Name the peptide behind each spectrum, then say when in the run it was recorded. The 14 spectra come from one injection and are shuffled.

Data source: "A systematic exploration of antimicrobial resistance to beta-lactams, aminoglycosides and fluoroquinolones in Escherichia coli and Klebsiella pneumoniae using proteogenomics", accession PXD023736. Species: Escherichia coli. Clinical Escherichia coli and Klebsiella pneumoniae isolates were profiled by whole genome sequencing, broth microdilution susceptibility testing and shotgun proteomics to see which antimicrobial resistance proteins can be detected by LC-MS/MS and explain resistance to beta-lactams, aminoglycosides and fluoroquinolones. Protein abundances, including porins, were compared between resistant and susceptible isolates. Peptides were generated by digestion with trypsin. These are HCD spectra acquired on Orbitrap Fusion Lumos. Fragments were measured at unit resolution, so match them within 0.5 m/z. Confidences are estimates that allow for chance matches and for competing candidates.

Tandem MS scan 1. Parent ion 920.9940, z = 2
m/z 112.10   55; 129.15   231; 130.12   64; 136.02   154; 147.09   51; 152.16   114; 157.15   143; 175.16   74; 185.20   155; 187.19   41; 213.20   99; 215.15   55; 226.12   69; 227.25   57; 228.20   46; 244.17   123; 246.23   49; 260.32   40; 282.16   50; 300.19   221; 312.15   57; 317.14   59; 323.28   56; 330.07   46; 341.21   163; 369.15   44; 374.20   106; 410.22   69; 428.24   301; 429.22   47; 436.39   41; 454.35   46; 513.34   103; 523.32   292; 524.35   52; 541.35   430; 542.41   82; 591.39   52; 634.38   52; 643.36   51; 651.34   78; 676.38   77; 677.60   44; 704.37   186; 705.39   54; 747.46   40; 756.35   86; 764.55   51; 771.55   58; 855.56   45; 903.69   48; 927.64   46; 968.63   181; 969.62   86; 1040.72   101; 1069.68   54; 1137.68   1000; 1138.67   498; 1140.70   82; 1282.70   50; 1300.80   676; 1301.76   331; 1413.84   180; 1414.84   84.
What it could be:
- SPDKIYPGQVLRIPEE, 99%
Assigned peaks:
- 136.02: imm. Y
- 157.15: a2
- 185.20: b2
- 282.16: b3-H2O
- 300.19: b3
- 374.20: y3
- 410.22: b4-H2O
- 428.24: b4
- 429.22: b4 13C
- 513.34: a5
- 523.32: b5-H2O
- 541.35: b5
- 542.41: b5 13C
- 643.36: y5
- 676.38: a6
- 704.37: b6
- 705.39: b6 13C
- 756.35: y6
- 771.55: y13++
- 855.56: y7
- 968.63: b9-H2O
- 969.62: b9-H2O 13C
- 1040.72: y9
- 1137.68: y10
- 1138.67: y10 13C
- 1282.70: y11-H2O
- 1300.80: y11
- 1301.76: y11 13C
- 1413.84: y12
- 1414.84: y12 13C
tR = 39.5 min

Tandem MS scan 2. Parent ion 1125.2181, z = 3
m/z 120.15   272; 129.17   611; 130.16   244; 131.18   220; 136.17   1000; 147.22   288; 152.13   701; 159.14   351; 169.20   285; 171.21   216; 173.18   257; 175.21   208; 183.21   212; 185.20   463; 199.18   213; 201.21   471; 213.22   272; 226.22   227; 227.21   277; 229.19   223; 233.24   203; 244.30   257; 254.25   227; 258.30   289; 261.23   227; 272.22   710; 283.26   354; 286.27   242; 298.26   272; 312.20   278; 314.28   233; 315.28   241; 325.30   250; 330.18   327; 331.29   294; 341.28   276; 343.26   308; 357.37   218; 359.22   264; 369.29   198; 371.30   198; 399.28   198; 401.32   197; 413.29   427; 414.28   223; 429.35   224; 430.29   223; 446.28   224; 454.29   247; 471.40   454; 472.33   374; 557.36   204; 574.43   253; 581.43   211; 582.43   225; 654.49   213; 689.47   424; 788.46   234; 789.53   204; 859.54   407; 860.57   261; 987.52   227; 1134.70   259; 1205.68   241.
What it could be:
- SALAEAEVEYYDKTSPSIDVAFQAVDQDALK, 99%
Assigned peaks:
- 120.15: imm. F
- 129.17: y1-H2O
- 136.17: imm. Y
- 147.22: y1
- 159.14: b2
- 244.30: a3
- 254.25: b3-H2O
- 272.22: b3
- 314.28: y3-NH3
- 315.28: a4
- 325.30: b4-H2O
- 331.29: y3
- 343.26: b4
- 429.35: y4-NH3
- 446.28: y4
- 454.29: b5-H2O
- 557.36: y5-NH3
- 574.43: y5
- 689.47: y6
- 788.46: y7
- 859.54: y8
- 860.57: y8 13C
- 987.52: y9
- 1134.70: y10
- 1205.68: y11
tR = 66.5 min

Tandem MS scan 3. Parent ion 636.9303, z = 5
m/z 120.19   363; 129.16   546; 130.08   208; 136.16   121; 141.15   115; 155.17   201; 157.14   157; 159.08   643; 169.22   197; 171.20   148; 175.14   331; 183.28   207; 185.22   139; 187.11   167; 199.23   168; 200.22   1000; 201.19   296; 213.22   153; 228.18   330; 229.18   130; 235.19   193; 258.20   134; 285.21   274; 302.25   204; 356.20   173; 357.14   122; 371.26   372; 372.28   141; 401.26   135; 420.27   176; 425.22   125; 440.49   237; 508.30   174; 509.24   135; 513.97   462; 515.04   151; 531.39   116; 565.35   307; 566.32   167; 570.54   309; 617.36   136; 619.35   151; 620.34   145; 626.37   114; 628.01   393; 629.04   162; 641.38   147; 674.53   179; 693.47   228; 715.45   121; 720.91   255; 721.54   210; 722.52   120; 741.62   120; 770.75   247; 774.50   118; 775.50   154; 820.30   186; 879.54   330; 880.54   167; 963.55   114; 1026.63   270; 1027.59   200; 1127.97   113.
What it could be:
- NIGVNDWQPHANPVVVWDIFGEKGHPVR, 99%
Assigned peaks:
- 120.19: imm. F
- 157.14: y1-H2O
- 159.08: imm. W
- 175.14: y1
- 200.22: a2
- 228.18: b2
- 285.21: b3
- 371.26: y3
- 440.49: y8++
- 508.30: y4
- 513.97: y9++
- 565.35: y5
- 570.54: y10++
- 628.01: y11++
- 693.47: y6
- 720.91: y12++
- 820.30: y14++
- 879.54: y8
- 880.54: y8 13C
- 1026.63: y9
- 1027.59: y9 13C
- 1127.97: y20++
tR = 55.3 min

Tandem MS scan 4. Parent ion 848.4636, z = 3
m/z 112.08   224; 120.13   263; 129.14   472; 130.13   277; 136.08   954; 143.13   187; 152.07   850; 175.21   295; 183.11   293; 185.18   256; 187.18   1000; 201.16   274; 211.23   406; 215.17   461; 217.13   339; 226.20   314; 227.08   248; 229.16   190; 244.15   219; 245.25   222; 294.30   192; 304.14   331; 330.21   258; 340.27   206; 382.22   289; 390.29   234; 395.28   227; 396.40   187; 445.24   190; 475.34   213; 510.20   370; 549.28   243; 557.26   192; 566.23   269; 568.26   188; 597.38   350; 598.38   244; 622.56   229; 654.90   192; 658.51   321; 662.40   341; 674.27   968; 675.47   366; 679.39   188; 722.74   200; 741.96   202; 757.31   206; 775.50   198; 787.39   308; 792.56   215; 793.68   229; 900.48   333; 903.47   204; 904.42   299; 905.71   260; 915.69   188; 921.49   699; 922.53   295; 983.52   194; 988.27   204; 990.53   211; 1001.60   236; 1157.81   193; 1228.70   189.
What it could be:
- QHNDAILEPLIAAGVTLLPNTSGAK, 99%
Assigned peaks:
- 129.14: y1-H2O
- 201.16: y2-NH3
- 340.27: b6++
- 445.24: y5-H2O
- 510.20: b9++
- 566.23: b5
- 658.51: b12++
- 674.27: y7
- 675.47: y7 13C
- 679.39: b6
- 722.74: b14++
- 787.39: y8
- 792.56: b7
- 900.48: y9
- 903.47: b8-H2O
- 904.42: b8-NH3
- 921.49: b8
- 922.53: b8 13C
- 983.52: y10-H2O
- 1001.60: y10
- 1157.81: y12
- 1228.70: y13
tR = 69.1 min

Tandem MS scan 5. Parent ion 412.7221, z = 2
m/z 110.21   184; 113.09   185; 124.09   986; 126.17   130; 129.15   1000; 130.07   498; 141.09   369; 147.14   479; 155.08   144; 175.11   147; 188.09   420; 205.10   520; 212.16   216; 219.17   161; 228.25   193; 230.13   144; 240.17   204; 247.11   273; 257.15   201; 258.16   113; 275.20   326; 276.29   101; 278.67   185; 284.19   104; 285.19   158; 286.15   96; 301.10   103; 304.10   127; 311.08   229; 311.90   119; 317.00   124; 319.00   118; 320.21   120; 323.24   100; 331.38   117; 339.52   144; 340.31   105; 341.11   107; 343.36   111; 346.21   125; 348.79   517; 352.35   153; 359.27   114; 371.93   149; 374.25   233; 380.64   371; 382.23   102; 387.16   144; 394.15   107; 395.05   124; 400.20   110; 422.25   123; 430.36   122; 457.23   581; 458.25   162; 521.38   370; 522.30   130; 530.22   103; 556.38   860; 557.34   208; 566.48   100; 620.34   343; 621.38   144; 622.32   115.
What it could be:
- GM[+15.9949]VM[+15.9949]VKK, 99%
Assigned peaks:
- 129.15: y1-H2O
- 147.14: y1
- 205.10: b2
- 275.20: y2
- 304.10: b3
- 374.25: y3
- 521.38: y4
- 522.30: y4 13C
- 620.34: y5
- 621.38: y5 13C
tR = 2.1 min

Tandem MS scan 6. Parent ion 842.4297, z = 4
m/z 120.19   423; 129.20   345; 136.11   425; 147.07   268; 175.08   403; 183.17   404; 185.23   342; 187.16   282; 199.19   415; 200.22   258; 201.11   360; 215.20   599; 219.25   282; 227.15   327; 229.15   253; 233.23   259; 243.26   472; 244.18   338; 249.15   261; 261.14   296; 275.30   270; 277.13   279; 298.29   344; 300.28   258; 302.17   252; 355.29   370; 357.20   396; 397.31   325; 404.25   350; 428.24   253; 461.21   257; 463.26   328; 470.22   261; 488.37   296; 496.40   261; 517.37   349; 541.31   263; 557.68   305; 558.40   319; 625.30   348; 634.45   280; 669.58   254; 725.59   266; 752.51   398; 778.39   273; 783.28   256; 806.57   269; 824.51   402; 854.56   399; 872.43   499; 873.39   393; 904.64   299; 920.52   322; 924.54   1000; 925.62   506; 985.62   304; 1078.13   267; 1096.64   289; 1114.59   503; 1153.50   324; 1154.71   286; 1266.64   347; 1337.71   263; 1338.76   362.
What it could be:
- ELGTKDDLLEVAM[+15.9949]ELENIALNDPYFIEKK, 99%
Assigned peaks:
- 120.19: imm. F
- 136.11: imm. Y
- 147.07: y1
- 215.20: a2
- 243.26: b2
- 275.30: y2
- 300.28: b3
- 404.25: y3
- 517.37: y4
- 669.58: y11++
- 783.28: y13++
- 872.43: b8
- 924.54: y7
- 925.62: y7 13C
- 985.62: b9
- 1096.64: b10-H2O
- 1114.59: b10
- 1153.50: y9
- 1266.64: y10
- 1337.71: y11
tR = 86.6 min

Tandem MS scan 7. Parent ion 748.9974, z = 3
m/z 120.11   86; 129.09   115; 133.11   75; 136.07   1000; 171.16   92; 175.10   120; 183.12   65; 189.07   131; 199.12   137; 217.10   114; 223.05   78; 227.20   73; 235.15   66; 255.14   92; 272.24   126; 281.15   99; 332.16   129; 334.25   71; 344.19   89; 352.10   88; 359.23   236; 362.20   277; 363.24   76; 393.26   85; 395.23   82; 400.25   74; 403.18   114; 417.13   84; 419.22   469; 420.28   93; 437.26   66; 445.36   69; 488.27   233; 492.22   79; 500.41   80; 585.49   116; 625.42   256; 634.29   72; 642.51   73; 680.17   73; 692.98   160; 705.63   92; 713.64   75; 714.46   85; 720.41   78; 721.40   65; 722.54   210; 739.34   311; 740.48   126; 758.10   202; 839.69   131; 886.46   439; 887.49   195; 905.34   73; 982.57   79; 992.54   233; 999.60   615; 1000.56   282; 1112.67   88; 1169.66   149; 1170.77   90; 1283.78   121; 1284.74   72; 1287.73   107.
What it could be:
- ESYGMYAC[+57.0215]NGILFNHESPR, 99%
Assigned peaks:
- 120.11: imm. F
- 136.07: imm. Y
- 175.10: y1
- 189.07: a2
- 199.12: b2-H2O
- 217.10: b2
- 255.14: y2-NH3
- 272.24: y2
- 352.10: a3
- 359.23: y3
- 362.20: b3-H2O
- 363.24: b3-H2O 13C
- 419.22: b4-H2O
- 420.28: b4-H2O 13C
- 437.26: b4
- 488.27: y4
- 500.41: y8++
- 585.49: y10++
- 625.42: y5
- 642.51: y11++
- 722.54: y12++
- 739.34: y6
- 740.48: y6 13C
- 758.10: y13++
- 839.69: y14++
- 886.46: y7
- 887.49: y7 13C
- 982.57: y8-NH3
- 999.60: y8
- 1000.56: y8 13C
- 1112.67: y9
- 1169.66: y10
- 1170.77: y10 13C
- 1283.78: y11
- 1284.74: y11 13C
tR = 39.2 min

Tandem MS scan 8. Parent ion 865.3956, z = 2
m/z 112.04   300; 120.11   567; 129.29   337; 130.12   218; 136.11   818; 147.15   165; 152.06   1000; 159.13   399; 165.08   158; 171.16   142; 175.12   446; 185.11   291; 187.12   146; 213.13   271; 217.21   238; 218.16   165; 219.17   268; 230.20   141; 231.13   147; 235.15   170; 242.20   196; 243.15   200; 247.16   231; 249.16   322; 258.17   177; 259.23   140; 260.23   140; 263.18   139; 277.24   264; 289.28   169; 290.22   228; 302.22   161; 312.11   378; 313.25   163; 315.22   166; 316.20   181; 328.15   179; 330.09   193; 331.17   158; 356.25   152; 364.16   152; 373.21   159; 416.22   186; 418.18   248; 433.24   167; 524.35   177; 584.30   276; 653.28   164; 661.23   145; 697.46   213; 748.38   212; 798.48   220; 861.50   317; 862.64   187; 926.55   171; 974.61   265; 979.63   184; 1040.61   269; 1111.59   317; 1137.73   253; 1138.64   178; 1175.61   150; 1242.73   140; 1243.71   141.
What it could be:
- WMDWANQTLSNAHR, 99%
Assigned peaks:
- 175.12: y1
- 290.22: a2
- 312.11: y2
- 433.24: b3
- 584.30: y5
- 697.46: y6
- 798.48: y7
- 926.55: y8
- 1040.61: y9
- 1111.59: y10
tR = 37.9 min

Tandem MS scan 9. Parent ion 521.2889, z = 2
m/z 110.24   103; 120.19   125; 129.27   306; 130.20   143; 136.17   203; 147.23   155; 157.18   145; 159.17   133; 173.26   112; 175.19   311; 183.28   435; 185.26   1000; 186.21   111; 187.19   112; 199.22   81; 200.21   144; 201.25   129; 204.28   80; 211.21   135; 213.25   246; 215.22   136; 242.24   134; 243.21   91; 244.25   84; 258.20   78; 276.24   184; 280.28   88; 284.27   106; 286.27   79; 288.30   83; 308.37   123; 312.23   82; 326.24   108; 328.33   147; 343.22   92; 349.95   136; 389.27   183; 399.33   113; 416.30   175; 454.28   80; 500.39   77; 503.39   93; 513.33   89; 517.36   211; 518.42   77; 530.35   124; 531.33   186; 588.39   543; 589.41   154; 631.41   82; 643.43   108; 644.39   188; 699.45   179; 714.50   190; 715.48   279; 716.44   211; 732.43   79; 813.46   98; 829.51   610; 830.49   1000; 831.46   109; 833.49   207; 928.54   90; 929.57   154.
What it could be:
- [-17.0265]-QTLQAQLTR, 99%
Assigned peaks:
- 157.18: y1-H2O
- 175.19: y1
- 185.26: a2
- 213.25: b2
- 258.20: y2-H2O
- 276.24: y2
- 326.24: b3
- 389.27: y3
- 454.28: b4
- 500.39: y4-NH3
- 517.36: y4
- 518.42: y4 13C
- 588.39: y5
- 589.41: y5 13C
- 699.45: y6-NH3
- 716.44: y6
- 829.51: y7
tR = 31.3 min

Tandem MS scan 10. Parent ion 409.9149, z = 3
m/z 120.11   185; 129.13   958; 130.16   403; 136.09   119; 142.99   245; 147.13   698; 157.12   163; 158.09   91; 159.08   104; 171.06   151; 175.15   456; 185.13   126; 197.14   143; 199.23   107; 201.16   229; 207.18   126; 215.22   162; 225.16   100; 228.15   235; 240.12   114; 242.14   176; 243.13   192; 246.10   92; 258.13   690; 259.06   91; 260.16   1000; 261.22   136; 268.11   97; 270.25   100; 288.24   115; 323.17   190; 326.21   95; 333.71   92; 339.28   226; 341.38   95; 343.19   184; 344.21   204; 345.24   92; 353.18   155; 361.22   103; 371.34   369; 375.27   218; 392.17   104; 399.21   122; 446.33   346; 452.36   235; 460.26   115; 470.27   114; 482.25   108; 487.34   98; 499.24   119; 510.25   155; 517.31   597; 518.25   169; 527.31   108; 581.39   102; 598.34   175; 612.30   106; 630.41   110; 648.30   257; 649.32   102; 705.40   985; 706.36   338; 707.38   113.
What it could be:
- VKLEQIAADIK, 99%
Assigned peaks:
- 129.13: y1-H2O
- 147.13: y1
- 228.15: b2
- 243.13: y2-NH3
- 260.16: y2
- 375.27: y3
- 446.33: y4
- 470.27: b4
- 517.31: y5
- 518.25: y5 13C
- 598.34: b5
- 630.41: y6
tR = 28.4 min

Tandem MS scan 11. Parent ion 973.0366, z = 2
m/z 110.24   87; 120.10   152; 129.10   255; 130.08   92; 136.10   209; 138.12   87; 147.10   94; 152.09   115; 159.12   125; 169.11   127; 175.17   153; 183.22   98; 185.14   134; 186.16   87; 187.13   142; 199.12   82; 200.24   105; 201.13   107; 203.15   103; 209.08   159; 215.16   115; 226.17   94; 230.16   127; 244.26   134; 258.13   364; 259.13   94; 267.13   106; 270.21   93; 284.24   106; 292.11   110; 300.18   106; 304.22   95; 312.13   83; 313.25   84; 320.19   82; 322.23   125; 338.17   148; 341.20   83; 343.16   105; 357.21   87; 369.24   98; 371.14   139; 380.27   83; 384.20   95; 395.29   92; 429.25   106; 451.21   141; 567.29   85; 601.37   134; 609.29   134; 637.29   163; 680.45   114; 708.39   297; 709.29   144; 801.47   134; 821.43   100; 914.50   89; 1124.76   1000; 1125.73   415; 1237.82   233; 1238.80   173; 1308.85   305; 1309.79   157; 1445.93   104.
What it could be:
- AWLEHALPLIAEQLQGR, 99%
Assigned peaks:
- 110.24: imm. H
- 159.12: imm. W
- 175.17: y1
- 215.16: y2-NH3
- 230.16: a2
- 258.13: b2
- 343.16: a3 or y3-NH3
- 371.14: b3
- 601.37: y5
- 609.29: a5
- 637.29: b5
- 680.45: a6
- 708.39: b6
- 709.29: b6 13C
- 801.47: y7
- 821.43: b7
- 914.50: y8
- 1124.76: y10
- 1125.73: y10 13C
- 1237.82: y11
- 1238.80: y11 13C
- 1308.85: y12
- 1309.79: y12 13C
- 1445.93: y13
tR = 65.1 min

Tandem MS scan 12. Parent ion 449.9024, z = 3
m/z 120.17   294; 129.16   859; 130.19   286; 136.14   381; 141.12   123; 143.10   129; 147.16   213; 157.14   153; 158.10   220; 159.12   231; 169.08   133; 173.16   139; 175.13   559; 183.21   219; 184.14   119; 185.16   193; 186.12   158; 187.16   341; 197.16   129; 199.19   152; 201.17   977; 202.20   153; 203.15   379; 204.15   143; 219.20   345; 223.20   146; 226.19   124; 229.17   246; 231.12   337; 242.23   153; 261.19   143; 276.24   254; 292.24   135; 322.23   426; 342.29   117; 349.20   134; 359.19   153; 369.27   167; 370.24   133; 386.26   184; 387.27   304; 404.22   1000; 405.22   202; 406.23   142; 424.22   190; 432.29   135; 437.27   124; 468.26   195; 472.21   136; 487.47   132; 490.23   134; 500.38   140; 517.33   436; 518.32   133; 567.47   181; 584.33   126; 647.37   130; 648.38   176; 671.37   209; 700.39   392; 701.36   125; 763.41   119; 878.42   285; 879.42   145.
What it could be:
- DLLKDDMIQTR, 99%
Assigned peaks:
- 157.14: y1-H2O
- 158.10: y1-NH3
- 175.13: y1
- 201.17: a2
- 229.17: b2
- 276.24: y2
- 386.26: y3-H2O
- 387.27: y3-NH3
- 404.22: y3
- 405.22: y3 13C
- 517.33: y4
- 518.32: y4 13C
- 648.38: y5
- 700.39: b6
- 701.36: b6 13C
- 763.41: y6
- 878.42: y7
- 879.42: y7 13C
tR = 29.3 min

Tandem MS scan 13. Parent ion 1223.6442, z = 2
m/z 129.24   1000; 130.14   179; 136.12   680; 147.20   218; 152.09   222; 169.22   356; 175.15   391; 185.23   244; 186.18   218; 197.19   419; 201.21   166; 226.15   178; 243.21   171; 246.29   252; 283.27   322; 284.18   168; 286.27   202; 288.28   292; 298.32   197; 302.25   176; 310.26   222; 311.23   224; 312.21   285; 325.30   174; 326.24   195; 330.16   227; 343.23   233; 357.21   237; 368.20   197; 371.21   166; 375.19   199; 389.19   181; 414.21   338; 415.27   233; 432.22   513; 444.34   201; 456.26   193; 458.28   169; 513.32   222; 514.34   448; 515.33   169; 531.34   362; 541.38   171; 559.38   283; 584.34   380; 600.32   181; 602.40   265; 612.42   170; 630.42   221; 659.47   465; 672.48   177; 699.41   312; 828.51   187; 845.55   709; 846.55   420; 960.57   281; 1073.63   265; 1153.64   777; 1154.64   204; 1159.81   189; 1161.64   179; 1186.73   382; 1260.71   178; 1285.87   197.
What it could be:
- KLTTDASEWEVLLDGEKVGEVK, 99%
Assigned peaks:
- 129.24: y1-H2O
- 147.20: y1
- 246.29: y2
- 325.30: b3-H2O
- 326.24: b3-NH3
- 343.23: b3
- 375.19: y3
- 432.22: y4
- 444.34: b4
- 513.32: y5-H2O
- 514.34: y5-NH3
- 515.33: y5-NH3 13C
- 531.34: y5
- 541.38: b5-H2O
- 559.38: b5
- 602.40: a6
- 612.42: b6-H2O
- 630.42: b6
- 659.47: y6
- 699.41: b7-H2O
- 828.51: b8-H2O or y8-NH3
- 845.55: y8
- 960.57: y9
- 1073.63: y10
- 1159.81: y21++
- 1161.64: b10
- 1186.73: y11
- 1260.71: b11
- 1285.87: y12
tR = 49.8 min

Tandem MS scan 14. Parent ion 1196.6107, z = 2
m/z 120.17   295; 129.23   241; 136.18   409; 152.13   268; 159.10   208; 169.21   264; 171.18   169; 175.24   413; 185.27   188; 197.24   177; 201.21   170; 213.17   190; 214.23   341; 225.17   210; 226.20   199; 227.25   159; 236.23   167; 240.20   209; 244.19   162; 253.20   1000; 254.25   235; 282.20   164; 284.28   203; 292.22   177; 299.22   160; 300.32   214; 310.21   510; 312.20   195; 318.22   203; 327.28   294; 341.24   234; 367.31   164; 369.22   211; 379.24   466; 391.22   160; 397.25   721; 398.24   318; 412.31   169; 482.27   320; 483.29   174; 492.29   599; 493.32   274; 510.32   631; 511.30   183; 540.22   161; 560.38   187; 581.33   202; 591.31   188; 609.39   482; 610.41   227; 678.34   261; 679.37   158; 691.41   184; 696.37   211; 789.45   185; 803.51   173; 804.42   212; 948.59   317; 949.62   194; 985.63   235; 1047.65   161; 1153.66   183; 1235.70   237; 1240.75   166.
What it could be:
- DHGSLVSLSNFSTVGSLMGNLTR, 90%
Assigned peaks:
- 120.17: imm. F
- 175.24: y1
- 225.17: a2
- 253.20: b2
- 282.20: a3
- 292.22: b3-H2O
- 310.21: b3
- 369.22: a4
- 379.24: b4-H2O
- 397.25: b4
- 492.29: b5-H2O
- 510.32: b5
- 511.30: b5 13C
- 560.38: y5
- 581.33: a6
- 591.31: b6-H2O
- 609.39: b6
- 610.41: b6 13C
- 678.34: b7-H2O
- 691.41: y6
- 696.37: b7
- 804.42: y7
- 948.59: y9
- 949.62: y9 13C
- 1047.65: y10
- 1235.70: y12
tR = 68.6 min